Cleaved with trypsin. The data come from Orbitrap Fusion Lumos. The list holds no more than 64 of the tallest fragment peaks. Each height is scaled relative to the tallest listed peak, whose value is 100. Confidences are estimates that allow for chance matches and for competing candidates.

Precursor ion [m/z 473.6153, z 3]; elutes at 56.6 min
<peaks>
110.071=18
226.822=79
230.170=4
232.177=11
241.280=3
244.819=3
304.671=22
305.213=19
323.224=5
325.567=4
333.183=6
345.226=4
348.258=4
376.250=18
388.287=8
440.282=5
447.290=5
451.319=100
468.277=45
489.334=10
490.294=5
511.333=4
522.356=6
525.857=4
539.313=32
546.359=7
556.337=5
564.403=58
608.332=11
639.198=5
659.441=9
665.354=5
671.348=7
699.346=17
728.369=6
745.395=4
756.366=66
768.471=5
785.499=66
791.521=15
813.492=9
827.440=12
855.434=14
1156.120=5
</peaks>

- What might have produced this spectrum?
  {"[TMTpro]-YAC[Carbamidomethyl]GVIK[TMTpro]": "99%"}

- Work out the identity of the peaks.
  305.213 [intact tag], 440.282 [a1], 451.319 [y1], 468.277 [b1], 539.313 [b2], 564.403 [y2], 671.348 [a3], 699.346 [b3], 728.369 [a4], 756.366 [b4], 827.440 [a5], 855.434 [b5]